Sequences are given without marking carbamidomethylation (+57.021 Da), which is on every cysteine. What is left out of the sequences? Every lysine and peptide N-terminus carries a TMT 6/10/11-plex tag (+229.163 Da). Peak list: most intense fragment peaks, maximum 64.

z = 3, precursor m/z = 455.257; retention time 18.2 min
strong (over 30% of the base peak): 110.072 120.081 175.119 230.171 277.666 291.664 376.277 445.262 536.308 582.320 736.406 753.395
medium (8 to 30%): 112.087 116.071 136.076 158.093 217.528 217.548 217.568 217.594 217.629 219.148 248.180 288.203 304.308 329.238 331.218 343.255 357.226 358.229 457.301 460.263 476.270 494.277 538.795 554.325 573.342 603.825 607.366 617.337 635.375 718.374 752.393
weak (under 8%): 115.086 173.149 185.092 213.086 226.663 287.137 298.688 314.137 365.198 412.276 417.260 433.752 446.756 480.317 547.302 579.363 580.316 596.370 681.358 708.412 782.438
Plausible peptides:
  TGGHFVCK, almost certain
Mods: only the fixed ones
Molecular formula: C55[13C]8H100N14[15N]2O15S
Matched intensity: 39%
Cleavages seen: 6 of 7
Taxon: Rattus norvegicus
Order taken from the database: none
Fragment assignments: y1 at 376.28 | y2 at 536.31 | y3 at 635.38 | y4 at 782.44 | b1 at 331.22 | b3 at 445.26 | b4 at 582.32 | b4(2+) at 291.66 | b5(2+) at 365.20 | a4 at 554.33 | Imm-H at 110.07 | Imm-F at 120.08 | tag ion at 230.17

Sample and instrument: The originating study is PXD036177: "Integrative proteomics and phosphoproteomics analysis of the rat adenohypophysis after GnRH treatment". Source organism: Rattus norvegicus. Sample conditions: material: adenohypophysis; multiplexed conditions: negative control and GnRH (gonadorelin) treated. Digested with trypsin. Acquisition: HCD on Q Exactive HF.